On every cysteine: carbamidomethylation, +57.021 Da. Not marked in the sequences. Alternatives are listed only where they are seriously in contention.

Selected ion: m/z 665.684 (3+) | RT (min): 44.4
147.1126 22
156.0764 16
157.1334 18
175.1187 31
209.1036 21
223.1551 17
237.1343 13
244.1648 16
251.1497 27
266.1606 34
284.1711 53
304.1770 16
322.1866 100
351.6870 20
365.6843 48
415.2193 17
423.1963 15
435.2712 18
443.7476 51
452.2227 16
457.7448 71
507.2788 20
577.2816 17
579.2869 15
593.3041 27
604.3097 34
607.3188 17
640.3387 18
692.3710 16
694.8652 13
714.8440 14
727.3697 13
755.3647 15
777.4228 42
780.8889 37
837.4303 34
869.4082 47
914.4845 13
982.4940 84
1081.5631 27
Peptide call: LAHLGDLGHVLNDEQVHK, very high
Mods: none
Chemical formula: C87H139N27O27
Measured neutral mass: 1994.030 Da
Ion assignments: 147.1126 y1, 157.1334 a2, 209.1036 internal AH, 223.1551 internal HL-CO, 237.1343 internal HV, 251.1497 internal HL, 266.1606 y2-H2O, 284.1711 y2, 304.1770 b3-H2O, 322.1866 b3, 423.1963 internal HLGD, 435.2712 b4, 457.7448 b9^2+, 507.2788 b10^2+, 604.3097 y16^3+, 607.3188 b6, 640.3387 y5, 694.8652 y12^2+, 755.3647 y6, 777.4228 b8, 780.8889 y14^2+, 837.4303 y15^2+, 869.4082 y7, 914.4845 b9, 982.4940 y8, 1081.5631 y9

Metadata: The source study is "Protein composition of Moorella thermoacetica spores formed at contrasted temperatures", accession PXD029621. Sample origin: Moorella thermoacetica ATCC 39073. Cleavage enzyme: trypsin. Acquired on Exactive Plus with HCD.